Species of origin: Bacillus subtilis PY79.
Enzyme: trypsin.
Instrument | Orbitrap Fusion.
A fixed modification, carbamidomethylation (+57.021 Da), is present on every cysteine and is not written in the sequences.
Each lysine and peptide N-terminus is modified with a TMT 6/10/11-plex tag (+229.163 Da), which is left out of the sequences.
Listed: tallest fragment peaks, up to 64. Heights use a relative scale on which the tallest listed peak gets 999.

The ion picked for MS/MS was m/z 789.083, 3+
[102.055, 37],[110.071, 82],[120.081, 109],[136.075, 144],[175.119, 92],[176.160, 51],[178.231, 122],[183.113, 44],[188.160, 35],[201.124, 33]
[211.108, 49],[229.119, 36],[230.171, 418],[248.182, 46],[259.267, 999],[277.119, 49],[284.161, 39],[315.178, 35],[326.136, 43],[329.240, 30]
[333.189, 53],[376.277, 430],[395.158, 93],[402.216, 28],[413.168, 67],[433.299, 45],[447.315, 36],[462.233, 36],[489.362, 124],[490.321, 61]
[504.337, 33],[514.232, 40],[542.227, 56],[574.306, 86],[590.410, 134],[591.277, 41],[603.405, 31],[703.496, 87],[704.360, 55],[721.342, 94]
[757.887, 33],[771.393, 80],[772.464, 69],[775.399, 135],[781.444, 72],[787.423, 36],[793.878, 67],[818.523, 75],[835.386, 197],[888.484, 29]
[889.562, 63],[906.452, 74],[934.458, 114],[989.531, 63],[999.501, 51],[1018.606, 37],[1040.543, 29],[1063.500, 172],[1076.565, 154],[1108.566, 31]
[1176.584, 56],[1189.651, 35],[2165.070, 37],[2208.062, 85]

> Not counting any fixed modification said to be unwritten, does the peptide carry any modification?
Yes, it carries oxidation on M4.

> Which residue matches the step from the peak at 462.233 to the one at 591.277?
Measured gap 129.044 versus residue mass 129.043: a match to glutamate (E).

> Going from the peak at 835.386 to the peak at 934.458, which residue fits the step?
Gap 99.072: valine (V), residue mass 99.068.

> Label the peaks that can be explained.
y_1	175.119
y_3	333.189
y_4	462.233
y_5	591.277
y_6	704.360
y_7	775.399
y_8	888.484
y_9	989.531
y_10	1076.565
y_11	1189.651
b_3	574.306
b_4	721.342
b_5	835.386
b_6	934.458
b_7	1063.500
b_8	1176.584
y_3-H2O	315.178
b_5-CH4SO	771.393
b_7-CH4SO	999.501
E immonium	102.055
cleaved tag	230.171

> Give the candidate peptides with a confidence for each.
NTEM(+15.99)NVELISTIAIEEGTR 90%

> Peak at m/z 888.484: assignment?
m/z: 888.484 | Ion: y_8 | Description: the last 8 residues (IAIEEGTR), charge 1+